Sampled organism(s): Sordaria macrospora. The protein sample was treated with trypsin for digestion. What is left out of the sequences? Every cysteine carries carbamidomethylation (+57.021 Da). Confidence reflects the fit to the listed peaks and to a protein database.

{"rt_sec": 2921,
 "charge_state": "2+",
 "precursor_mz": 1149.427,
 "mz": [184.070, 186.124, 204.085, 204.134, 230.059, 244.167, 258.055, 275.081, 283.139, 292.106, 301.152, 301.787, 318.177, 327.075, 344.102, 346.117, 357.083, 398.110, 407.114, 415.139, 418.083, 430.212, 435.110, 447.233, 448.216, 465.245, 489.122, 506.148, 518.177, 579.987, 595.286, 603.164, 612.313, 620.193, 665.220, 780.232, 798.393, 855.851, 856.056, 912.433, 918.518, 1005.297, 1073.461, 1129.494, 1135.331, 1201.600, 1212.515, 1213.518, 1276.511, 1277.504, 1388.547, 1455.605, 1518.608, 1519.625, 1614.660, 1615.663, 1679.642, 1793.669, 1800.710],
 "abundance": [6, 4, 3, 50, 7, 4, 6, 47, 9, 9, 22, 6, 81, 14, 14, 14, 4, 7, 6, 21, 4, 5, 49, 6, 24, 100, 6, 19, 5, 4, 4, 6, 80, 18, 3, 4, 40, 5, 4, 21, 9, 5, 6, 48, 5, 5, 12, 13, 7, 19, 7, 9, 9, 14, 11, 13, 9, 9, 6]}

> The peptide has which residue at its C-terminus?
The residue is lysine (K).

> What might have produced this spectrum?
CNCANCNQM[Oxidation]GCNWFFNGK (confidence 99%)

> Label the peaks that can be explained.
m/z 204.134: y2
m/z 318.177: y3
m/z 465.245: y4
m/z 612.313: y5
m/z 798.393: y6
m/z 912.433: y7
m/z 1129.494: y9
m/z 275.081: b2
m/z 435.110: b3
m/z 506.148: b4
m/z 620.193: b5
m/z 186.124: y2-18
m/z 301.152: y3-17
m/z 447.233: y4-18
m/z 448.216: y4-17
m/z 595.286: y5-17
m/z 1614.660: y13-64
m/z 258.055: b2-17
m/z 418.083: b3-17
m/z 489.122: b4-17
m/z 603.164: b5-17
m/z 1005.297: b8-17
m/z 407.114: a3
m/z 346.117: int. NCA
m/z 1615.663: y13-64 13C